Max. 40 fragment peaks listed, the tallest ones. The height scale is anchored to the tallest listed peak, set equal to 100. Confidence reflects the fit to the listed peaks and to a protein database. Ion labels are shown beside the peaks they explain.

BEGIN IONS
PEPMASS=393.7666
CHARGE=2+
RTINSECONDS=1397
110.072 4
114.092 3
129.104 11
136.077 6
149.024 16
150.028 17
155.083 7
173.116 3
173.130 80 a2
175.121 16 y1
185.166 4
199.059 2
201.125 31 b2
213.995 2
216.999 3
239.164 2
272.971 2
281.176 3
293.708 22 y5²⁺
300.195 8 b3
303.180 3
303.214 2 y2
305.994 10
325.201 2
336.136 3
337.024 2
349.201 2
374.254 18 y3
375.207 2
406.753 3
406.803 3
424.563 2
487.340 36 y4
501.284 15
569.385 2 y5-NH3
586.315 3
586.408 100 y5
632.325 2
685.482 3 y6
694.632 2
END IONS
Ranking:
1) TVVLAKR - 99%
Modified residues: none
Error: +8.0 ppm
Share of listed intensity explained: 70%
From protein: Probable N-acetyltransferase 16 (NAT16, Q8N8M0)
Position in protein: 94-100
Neutral mass: 785.519 Da
Residues whose order the peaks leave open: none

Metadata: The sample material stems from Homo sapiens. enzyme=trypsin. The peptide ions were fragmented by HCD.